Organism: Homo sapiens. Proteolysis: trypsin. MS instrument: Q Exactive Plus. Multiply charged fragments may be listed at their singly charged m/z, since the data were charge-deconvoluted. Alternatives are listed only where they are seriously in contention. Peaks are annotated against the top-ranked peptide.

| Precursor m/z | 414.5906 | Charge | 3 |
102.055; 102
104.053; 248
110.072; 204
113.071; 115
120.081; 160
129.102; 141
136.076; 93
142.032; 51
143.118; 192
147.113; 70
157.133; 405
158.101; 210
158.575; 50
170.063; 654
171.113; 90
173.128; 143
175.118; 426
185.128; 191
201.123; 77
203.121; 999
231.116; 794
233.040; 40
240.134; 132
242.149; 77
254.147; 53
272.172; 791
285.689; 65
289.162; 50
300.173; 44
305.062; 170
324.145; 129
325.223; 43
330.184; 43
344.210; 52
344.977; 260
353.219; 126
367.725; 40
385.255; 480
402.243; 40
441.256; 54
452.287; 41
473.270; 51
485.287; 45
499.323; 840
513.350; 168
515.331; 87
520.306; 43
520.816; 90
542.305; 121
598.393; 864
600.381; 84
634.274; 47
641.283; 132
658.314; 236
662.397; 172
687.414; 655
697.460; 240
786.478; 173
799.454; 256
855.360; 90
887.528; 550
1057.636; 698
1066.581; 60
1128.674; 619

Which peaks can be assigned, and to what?
y(1) +R 175.12; y(4) +PLK 513.35; y(5) +S 600.38; y(6) +S 687.41; y(6)^2 344.21; y(7) +V 786.48; y(8) +T 887.53; y(10) +GL 1057.64; y(10)^3 353.22; y(11) +A 1128.67; b(2) +LA 185.13; b(3) +G 242.15; a(2) 157.13

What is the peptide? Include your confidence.
LAGLTVSSPLKR [99%]